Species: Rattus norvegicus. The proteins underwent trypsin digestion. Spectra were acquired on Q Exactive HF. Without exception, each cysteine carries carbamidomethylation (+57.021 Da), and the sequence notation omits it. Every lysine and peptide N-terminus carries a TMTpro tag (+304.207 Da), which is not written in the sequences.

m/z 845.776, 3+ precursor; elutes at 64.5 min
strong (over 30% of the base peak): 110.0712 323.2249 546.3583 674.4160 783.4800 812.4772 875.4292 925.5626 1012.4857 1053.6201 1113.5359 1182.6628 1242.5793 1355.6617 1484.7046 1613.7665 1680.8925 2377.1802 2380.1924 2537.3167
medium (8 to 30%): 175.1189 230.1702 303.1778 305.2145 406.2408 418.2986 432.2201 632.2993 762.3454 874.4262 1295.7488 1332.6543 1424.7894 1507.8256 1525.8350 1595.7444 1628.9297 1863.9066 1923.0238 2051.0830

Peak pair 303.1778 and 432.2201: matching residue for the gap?
Subtraction gives 129.0423, which matches the residue mass of glutamate (E) (129.0426).

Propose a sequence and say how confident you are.
LQQHIQELETHLEAEEGAR [0.99]

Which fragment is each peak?
imm H at 110.0712, y1 at 175.1189, y3 at 303.1778, cleaved tag at 305.2145, b4^2 at 406.2408, b1 at 418.2986, y4 at 432.2201, b2 at 546.3583, y6 at 632.2993, b3 at 674.4160, y8 at 874.4262